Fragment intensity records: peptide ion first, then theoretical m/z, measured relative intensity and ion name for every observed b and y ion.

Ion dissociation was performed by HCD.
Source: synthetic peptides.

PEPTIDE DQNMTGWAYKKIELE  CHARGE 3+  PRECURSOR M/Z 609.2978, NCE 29
- 148.060	81 = y1
- 244.093	48 = b2
- 261.145	29 = y2
- 358.136	13 = b3
- 461.766	4 = y7++
- 497.284	7 = y8++
- 590.324	12 = y9++
- 618.835	38 = y10++
- 631.366	7 = y5
- 669.359	59 = y11++
- 718.853	6 = b12++
- 734.879	38 = y12++
- 759.461	7 = y6
- 791.900	100 = y13++
- 922.524	9 = y7
- 993.562	7 = y8

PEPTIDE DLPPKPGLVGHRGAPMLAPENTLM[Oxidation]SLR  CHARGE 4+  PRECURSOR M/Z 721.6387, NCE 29
- 175.119	29 = y1
- 229.118	11 = b2
- 288.203	4 = y2
- 326.171	6 = b3
- 375.235	9 = y3
- 465.933	8 = b14+++
- 498.284	8 = b15+++
- 522.270	16 = y4
- 538.774	100 = y9++
- 541.964	5 = b16+++
- 574.292	5 = y10++
- 579.659	4 = b17+++
- 635.354	17 = y5
- 637.329	4 = y17+++
- 698.396	44 = b14++
- 736.402	15 = y6
- 778.412	4 = y22+++
- 812.443	46 = b16++
- 850.445	25 = y7
- 868.985	28 = b17++
- 904.504	48 = b18++
- 979.488	15 = y8
- 1017.551	8 = b20++
- 1076.541	46 = y9

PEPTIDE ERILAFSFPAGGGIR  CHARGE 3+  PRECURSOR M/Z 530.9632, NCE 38
- 175.119	10 = y1
- 286.151	4 = b2
- 288.203	1 = y2
- 292.182	1 = b5++
- 314.182	34 = y7++
- 345.224	1 = y3
- 387.716	1 = y8++
- 399.235	2 = b3
- 402.246	4 = y4
- 409.232	1 = b7++
- 459.267	45 = y5
- 512.319	6 = b4
- 530.305	66 = y6
- 540.285	1 = y11++
- 583.356	19 = b5
- 627.357	100 = y7
- 653.369	1 = y13++
- 730.425	13 = b6
- 731.420	4 = y14++
- 774.426	3 = y8
- 817.457	26 = b7
- 861.458	3 = y9
- 964.525	11 = b8

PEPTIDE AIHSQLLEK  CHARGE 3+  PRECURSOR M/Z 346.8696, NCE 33
- 147.113	100 = y1
- 276.155	25 = y2
- 322.187	29 = b3
- 389.239	28 = y3
- 427.740	6 = y7++
- 502.324	7 = y4
- 537.278	13 = b5
- 650.362	6 = b6
- 717.414	8 = y6

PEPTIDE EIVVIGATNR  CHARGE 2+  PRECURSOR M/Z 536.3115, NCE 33
- 175.119	6 = y1
- 243.134	40 = b2
- 289.162	2 = y2
- 316.180	2 = y6++
- 342.202	31 = b3
- 390.210	5 = y3
- 441.271	9 = b4
- 461.247	9 = y4
- 518.268	100 = y5
- 631.352	90 = y6
- 730.421	61 = y7
- 829.489	46 = y8

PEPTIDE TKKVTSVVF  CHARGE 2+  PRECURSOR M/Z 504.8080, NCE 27
- 166.086	67 = y1
- 230.150	12 = b2
- 265.155	52 = y2
- 323.200	1 = b6++
- 358.245	4 = b3
- 364.223	4 = y3
- 372.734	38 = b7++
- 422.269	94 = b8++
- 451.255	1 = y4
- 454.284	1 = y8++
- 457.313	10 = b4
- 552.303	1 = y5
- 558.361	8 = b5
- 645.393	7 = b6
- 744.461	100 = b7
- 779.466	14 = y7
- 843.530	56 = b8

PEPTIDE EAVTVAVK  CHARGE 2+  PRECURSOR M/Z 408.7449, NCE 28
- 147.113	22 = y1
- 201.087	12 = b2
- 246.181	16 = y2
- 259.171	4 = y5++
- 300.155	1 = b3
- 308.705	11 = y6++
- 317.218	48 = y3
- 416.287	39 = y4
- 517.334	100 = y5
- 616.403	33 = y6
- 687.440	5 = y7

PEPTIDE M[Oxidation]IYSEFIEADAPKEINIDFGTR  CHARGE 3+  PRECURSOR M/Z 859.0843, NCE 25
- 175.119	3 = y1
- 261.127	64 = b2
- 424.190	47 = b3
- 480.257	20 = y4
- 511.222	4 = b4
- 595.283	6 = y5
- 640.265	4 = b5
- 645.346	11 = y11++
- 680.865	9 = y12++
- 773.897	10 = y14++
- 787.333	4 = b6
- 822.410	5 = y7
- 838.418	100 = y15++
- 894.960	17 = y16++
- 935.495	5 = y8
- 968.494	26 = y17++
- 1033.016	12 = y18++
- 1064.537	5 = y9
- 1076.531	36 = y19++
- 1289.685	10 = y11

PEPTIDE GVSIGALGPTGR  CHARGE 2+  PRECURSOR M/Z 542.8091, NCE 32
- 157.097	7 = b2
- 175.119	6 = y1
- 232.140	1 = y2
- 244.129	15 = b3
- 430.241	6 = y4
- 485.272	1 = b6
- 487.262	28 = y5
- 600.346	20 = y6
- 671.383	13 = y7
- 728.405	100 = y8
- 841.489	6 = y9
- 928.521	12 = y10

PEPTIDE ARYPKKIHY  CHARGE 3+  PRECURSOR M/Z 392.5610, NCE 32
- 182.081	41 = y1
- 196.108	1 = b3++
- 228.146	47 = b2
- 280.663	3 = y4++
- 308.682	3 = b5++
- 319.140	55 = y2
- 372.729	8 = b6++
- 391.209	100 = b3
- 393.237	13 = y6++
- 429.271	7 = b7++
- 432.224	13 = y3
- 474.769	2 = y7++
- 488.262	4 = b4
- 497.801	51 = b8++
- 560.319	26 = y4
- 616.357	25 = b5
- 688.414	8 = y5
- 744.452	13 = b6
- 785.467	2 = y6
- 857.536	8 = b7

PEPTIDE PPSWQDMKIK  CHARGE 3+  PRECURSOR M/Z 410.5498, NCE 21
- 147.113	9 = y1
- 195.113	2 = b2
- 260.170	52 = y4++
- 260.197	5 = y2
- 282.145	1 = b3
- 317.683	3 = y5++
- 381.713	1 = y6++
- 388.292	11 = y3
- 468.224	11 = b4
- 474.752	2 = y7++
- 485.726	1 = b8++
- 518.268	9 = y8++
- 519.332	12 = y4
- 542.268	10 = b9++
- 566.795	100 = y9++
- 596.283	5 = b5
- 634.359	31 = y5
- 711.310	34 = b6
- 762.418	3 = y6
- 842.350	5 = b7
- 948.497	3 = y7
- 970.445	2 = b8
- 1035.529	3 = y8

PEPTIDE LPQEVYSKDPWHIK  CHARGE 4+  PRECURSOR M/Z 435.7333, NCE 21
- 147.113	4 = y1
- 199.132	1 = y3++
- 211.144	3 = b2
- 260.197	4 = y2
- 340.698	38 = y5++
- 391.873	4 = y9+++
- 397.256	5 = y3
- 398.211	3 = y6++
- 424.896	2 = y10+++
- 462.259	3 = y7++
- 468.245	9 = b4
- 494.245	2 = b12+++
- 505.775	9 = y8++
- 510.596	6 = y12+++
- 530.769	25 = b9++
- 542.947	100 = y13+++
- 567.314	6 = b5
- 583.335	2 = y4
- 587.306	17 = y9++
- 636.840	3 = y10++
- 680.388	6 = y5
- 701.362	3 = y11++
- 730.377	1 = b6
- 740.865	1 = b12++
- 765.391	1 = y12++
- 795.415	3 = y6

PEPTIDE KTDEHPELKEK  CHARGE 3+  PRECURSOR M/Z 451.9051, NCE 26
- 147.113	18 = y1
- 276.155	4 = y2
- 306.143	8 = b5++
- 345.177	6 = b3
- 372.219	81 = y6++
- 440.748	4 = y7++
- 505.269	10 = y8++
- 517.334	9 = y4
- 539.780	3 = b9++
- 562.783	18 = y9++
- 604.301	27 = b10++
- 611.278	37 = b5
- 613.307	100 = y10++
- 646.377	4 = y5
- 743.430	29 = y6
- 950.458	4 = b8